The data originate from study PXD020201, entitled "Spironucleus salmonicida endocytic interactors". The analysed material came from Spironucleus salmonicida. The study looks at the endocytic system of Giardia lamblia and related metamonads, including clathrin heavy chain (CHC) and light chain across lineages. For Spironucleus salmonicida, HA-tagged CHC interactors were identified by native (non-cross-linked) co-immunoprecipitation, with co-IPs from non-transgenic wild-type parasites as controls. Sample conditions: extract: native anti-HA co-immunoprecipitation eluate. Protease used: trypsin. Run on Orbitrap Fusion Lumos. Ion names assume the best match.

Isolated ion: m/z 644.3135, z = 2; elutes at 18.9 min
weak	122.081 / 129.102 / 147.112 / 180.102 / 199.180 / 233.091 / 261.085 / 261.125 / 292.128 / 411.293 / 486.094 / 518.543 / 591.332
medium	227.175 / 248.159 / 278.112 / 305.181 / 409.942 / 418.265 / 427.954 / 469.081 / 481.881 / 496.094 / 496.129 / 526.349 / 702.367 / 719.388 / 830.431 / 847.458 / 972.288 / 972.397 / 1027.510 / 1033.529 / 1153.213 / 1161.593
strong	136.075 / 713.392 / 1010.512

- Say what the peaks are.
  [(136.075, "imm Y"), (1010.512, "y8"), (278.112, "b2"), (248.159, "y2"), (702.367, "y6-NH3"), (719.388, "y6"), (591.332, "y5"), (261.085, "b2-NH3"), (129.102, "y1-H2O"), (147.112, "y1")]

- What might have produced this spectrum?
  #1 YNYQQTIETK [high, 99%]

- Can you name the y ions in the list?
  y1, y2, y5, y6 and y8.